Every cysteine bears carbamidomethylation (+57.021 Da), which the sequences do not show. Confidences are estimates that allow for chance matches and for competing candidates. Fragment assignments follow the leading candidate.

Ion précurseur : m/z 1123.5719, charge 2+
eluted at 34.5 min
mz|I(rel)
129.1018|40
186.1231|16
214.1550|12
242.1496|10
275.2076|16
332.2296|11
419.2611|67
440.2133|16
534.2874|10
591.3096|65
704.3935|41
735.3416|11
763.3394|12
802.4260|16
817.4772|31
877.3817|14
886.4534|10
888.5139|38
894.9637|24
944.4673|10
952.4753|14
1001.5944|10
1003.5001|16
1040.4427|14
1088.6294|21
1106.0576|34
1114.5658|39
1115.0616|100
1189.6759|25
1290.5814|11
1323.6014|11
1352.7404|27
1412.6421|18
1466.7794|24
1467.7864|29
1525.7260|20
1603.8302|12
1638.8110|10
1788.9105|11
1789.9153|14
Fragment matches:
mz,ion
275.2076,y2
332.2296,y3
419.2611,y4
534.2874,y5
591.3096,y6
704.3935,y7
817.4772,y8
888.5139,y9
1001.5944,y10
1088.6294,y11
1189.6759,y12
1352.7404,y13
1466.7794,y14
1603.8302,y15
802.4260,y15(2+)
1788.9105,y17
894.9637,y17(2+)
952.4753,y18(2+)
242.1496,b2
129.1018,y1-18
886.4534,y17-17(2+)
440.2133,b4-18
763.3394,b7-17
877.3817,b8-17
1040.4427,b9-17
1412.6421,b13-17
1525.7260,b14-17
1638.8110,b15-17
214.1550,a2
1114.5658,parent-18(2+)
1115.0616,parent-17(2+)
186.1231,internal-GK
1467.7864,y14 iso1
1789.9153,y17 iso1
Rank 1: QLTDGQHNYTSIALLGDSGKK (very high)
Elemental formula: C96H156N28O34 | Calculated monoisotopic mass: 2245.1339 Da | Bond coverage: 17 of 20 | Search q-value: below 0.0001 | Neutral mass: 2245.129 Da

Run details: The sample was prepared from Prevotella intermedia ATCC 25611 = DSM 20706. Sample conditions: strain: ATCC 25611. Protease: trypsin. Instrument used: Orbitrap Fusion Lumos.